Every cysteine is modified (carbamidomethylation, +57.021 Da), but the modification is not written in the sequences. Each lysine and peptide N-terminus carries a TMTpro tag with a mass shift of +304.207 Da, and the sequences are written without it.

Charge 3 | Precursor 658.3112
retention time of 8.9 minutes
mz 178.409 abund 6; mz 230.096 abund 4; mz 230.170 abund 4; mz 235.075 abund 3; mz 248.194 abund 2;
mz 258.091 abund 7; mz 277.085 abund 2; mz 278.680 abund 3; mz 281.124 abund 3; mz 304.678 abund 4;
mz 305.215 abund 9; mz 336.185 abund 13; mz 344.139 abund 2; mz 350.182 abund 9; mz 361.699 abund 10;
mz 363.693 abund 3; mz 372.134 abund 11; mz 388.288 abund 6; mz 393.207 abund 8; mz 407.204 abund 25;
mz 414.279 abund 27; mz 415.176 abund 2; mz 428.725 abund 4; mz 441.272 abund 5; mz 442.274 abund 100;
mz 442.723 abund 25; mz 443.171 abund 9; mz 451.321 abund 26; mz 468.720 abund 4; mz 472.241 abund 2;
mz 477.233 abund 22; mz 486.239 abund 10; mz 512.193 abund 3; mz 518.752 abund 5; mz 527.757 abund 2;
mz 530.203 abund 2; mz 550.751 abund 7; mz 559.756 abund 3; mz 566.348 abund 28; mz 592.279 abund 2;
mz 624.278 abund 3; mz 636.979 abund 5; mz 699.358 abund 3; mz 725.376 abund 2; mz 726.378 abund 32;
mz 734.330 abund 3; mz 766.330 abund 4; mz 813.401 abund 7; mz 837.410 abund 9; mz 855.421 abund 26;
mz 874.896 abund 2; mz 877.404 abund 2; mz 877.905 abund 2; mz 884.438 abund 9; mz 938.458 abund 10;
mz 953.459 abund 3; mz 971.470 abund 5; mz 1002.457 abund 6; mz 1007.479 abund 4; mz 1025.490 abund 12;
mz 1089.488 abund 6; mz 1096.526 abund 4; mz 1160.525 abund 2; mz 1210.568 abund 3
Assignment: HPCNASM[Oxidation]ECDK
How sure: firm, 99%
Theoretical neutral mass: 1971.9098 Da
Precursor error: +1.0 ppm
Intensity explained: 83%
Bond coverage: 9 of 10
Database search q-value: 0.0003
Protein match: Zinc finger protein 330 (ZNF330, Q9Y3S2)
Organism: Homo sapiens
Peak assignments: 230.10 internal-PC-CO, 235.08 internal-SM[Oxidation], 258.09 internal-PC, 277.09 internal-M[Oxidation]E, 305.22 intact tag, 350.18 b3(2+), 363.69 y3(2+), 372.13 internal-PCN, 407.20 b4(2+), 414.28 a1, 442.27 b1, 442.72 b5(2+), 443.17 internal-PCNA, 451.32 y1, 477.23 b6-H2O(2+), 486.24 b6(2+), 530.20 internal-PCNAS, 550.75 b7-H2O(2+), 559.76 b7(2+), 566.35 y2, 624.28 b8(2+), 636.98 precursor-CH4SO(3+), 699.36 b3, 726.38 y3, 734.33 y10-CH4SO(2+), 766.33 y10(2+), 813.40 b4, 837.41 y4-H2O, 855.42 y4, 884.44 b5, 938.46 y5-CH4SO, 953.46 b6-H2O, 971.47 b6, 1002.46 y5, 1025.49 y6-CH4SO, 1089.49 y6, 1096.53 y7-CH4SO, 1160.53 y7, 1210.57 y8-CH4SO

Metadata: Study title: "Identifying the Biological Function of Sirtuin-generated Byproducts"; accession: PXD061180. The sample derives from Homo sapiens. Conditions of this sample: strain: HCT116; material: cell lysate; extract: soluble fraction after 48-58 °C heat gradient; multiplexed treatments: water control, O-acetyl-ADP-ribose, ADP-ribose, nicotinamide, NAD, AMP (1 mM each). Proteolysis: trypsin. How were the spectra acquired? On Orbitrap Fusion Lumos, using HCD.